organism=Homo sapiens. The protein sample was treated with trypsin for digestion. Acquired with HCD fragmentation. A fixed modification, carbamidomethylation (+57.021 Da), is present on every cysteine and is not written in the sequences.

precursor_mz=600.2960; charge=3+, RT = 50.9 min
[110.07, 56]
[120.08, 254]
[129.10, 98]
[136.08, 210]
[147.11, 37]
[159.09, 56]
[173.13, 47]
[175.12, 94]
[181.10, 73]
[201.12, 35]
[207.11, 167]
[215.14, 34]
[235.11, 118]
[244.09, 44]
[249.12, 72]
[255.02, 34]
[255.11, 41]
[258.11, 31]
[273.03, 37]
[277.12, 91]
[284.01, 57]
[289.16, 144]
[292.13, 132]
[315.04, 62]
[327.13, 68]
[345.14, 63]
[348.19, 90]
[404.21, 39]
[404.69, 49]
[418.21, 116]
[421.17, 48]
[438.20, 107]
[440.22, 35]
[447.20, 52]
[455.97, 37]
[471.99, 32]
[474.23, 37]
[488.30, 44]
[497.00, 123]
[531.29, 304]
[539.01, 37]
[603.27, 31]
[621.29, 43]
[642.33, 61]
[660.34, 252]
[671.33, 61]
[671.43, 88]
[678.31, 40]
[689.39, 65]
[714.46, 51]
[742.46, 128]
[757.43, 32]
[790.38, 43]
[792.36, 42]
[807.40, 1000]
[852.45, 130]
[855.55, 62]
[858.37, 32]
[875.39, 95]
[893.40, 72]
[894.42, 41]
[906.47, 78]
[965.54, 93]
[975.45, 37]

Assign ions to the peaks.
y1 (175.12), y2 (289.16), y3 (418.21), y4 (531.29), y5 (660.34), y6 (807.40), y6++ (404.21), y7 (906.47), b2 (292.13), b3 (421.17), b5 (621.29), b6 (678.31), b7 (792.36), b8 (893.40), y5-H2O (642.33), y6-NH3 (790.38), b8-H2O (875.39), b9-NH3 (975.45), internal SL-CO (173.13), internal SL (201.12), internal EN (244.09), internal FE-CO (249.12), internal QE (258.11), internal FE (277.12), internal QES-H2O (327.13), internal QES (345.14), internal TVF (348.19), imm F (120.08), imm Y (136.08)

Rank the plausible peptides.
  YQESLGNTVFELENR: 0.99

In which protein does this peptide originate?
E3 ubiquitin-protein ligase Praja-2 (PJA2, O43164), residues 193 to 207.